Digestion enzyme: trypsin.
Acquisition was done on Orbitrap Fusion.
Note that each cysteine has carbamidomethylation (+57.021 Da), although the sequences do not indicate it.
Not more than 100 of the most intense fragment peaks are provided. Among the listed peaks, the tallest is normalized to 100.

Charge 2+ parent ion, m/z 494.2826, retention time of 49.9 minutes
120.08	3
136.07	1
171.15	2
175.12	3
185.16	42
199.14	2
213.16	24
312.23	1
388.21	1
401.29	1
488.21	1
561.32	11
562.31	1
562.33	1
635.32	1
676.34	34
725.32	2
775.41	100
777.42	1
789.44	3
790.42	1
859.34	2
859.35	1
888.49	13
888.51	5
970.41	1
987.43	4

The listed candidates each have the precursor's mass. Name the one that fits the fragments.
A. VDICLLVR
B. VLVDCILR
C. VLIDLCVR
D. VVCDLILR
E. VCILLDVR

B
Matches (b and y ions) = 3 for A, 9 for B, 5 for C, 5 for D and 2 for E.

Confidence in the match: 0.99
Peak labels: y(1) 175.12; a(2) 185.16; b(2) 213.16; b(3) 312.23; y(6)++ 388.21; y(3) 401.29; internal LVDC 488.21; y(4) 561.32; y(5) 676.34; y(6) 775.41; y(7) 888.49